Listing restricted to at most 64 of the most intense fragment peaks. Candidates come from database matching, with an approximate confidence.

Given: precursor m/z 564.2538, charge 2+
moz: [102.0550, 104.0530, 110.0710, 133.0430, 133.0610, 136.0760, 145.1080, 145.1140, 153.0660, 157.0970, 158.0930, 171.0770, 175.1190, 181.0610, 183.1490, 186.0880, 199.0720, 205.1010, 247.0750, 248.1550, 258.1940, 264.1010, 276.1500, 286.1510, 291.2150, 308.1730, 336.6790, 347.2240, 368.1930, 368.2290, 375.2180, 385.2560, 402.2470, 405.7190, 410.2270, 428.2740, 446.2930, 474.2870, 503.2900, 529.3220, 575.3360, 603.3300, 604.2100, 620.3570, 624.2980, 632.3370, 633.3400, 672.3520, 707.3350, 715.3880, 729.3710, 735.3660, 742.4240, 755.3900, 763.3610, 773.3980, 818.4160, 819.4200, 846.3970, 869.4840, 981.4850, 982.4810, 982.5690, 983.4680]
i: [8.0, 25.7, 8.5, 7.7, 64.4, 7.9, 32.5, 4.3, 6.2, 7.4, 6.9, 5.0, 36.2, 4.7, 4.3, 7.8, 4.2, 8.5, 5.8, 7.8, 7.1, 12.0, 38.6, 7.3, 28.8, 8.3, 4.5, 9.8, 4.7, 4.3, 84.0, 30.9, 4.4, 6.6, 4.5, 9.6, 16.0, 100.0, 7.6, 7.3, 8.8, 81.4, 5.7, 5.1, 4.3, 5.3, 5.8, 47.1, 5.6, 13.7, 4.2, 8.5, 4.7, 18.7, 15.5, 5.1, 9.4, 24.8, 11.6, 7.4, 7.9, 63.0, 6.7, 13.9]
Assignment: (+144.10)-MVVEC(+57.02)TMN
Match probability: 0.99
Not ruled out: none close
PTMs: an iTRAQ 4-plex tag on the N-terminus and carbamidomethylation on C5
Calculated mass: 1126.4943 Da
Share of listed intensity explained: 52%
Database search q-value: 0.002
Source protein: Fatty acid-binding protein 9 (Fabp9, O08716)
Protein positions: 114-121
Measured neutral mass: 1126.493 Da
Specificity: one end was not made by the enzyme
Residues the ladder does not order: none
Annotation: y1 = 133.0610, y2 = 264.1010, b1 = 276.1500, b2 = 375.2180, b3 = 474.2870, b4 = 603.3300, b5 = 763.3610, y2-17 = 247.0750, b6-18 = 846.3970, a1 = 248.1550, a2 = 347.2240, a3 = 446.2930, a4 = 575.3360, a5 = 735.3660, imm(E) = 102.0550, imm(M) = 104.0530, imm(C(cam)) = 133.0430, intact tag = 145.1080

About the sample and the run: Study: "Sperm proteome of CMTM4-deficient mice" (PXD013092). Sampled organism(s): Mus musculus. Digestion: trypsin. The spectra were recorded on Q Exactive.